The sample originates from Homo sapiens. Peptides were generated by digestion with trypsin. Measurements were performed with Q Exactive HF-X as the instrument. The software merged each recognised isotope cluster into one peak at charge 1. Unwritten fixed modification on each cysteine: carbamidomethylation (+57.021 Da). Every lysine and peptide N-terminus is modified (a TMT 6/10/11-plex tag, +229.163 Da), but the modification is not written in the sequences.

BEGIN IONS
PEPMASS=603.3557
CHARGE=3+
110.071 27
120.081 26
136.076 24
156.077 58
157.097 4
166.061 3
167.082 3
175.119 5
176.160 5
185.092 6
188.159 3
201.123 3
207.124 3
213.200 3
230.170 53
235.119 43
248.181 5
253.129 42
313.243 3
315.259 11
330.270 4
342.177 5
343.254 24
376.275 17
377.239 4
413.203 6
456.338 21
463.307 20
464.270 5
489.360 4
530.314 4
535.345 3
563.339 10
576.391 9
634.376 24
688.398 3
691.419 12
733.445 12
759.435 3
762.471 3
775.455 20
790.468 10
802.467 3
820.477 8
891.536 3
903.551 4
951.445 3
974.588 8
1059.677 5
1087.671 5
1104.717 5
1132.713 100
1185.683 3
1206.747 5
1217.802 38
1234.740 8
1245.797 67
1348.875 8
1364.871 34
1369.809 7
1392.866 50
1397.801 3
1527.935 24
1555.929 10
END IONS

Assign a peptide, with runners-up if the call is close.
* FSVAVSPSLDLSK: 99%

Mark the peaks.
230.170 (whole tag), 120.081 (Imm-F), 634.376 (b4+), 463.307 (y2+), 376.275 (y1+), 733.445 (b5+), 691.419 (y4+), 563.339 (b3+), 576.391 (y3+), 820.477 (b6+), 464.270 (b2+), 377.239 (b1+), 802.467 (b6-H2O+), 535.345 (a3+), 891.536 (y6+)

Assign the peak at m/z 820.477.
The ion observed at m/z 820.477 is b6+. It represents the first 6 residues (FSVAVS), charge 1+.

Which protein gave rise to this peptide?
Filamin-A (FLNA, P21333), residues 961 to 973.

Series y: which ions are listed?
y1, y2, y3, y4 and y6.

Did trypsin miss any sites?
The peptide contains none.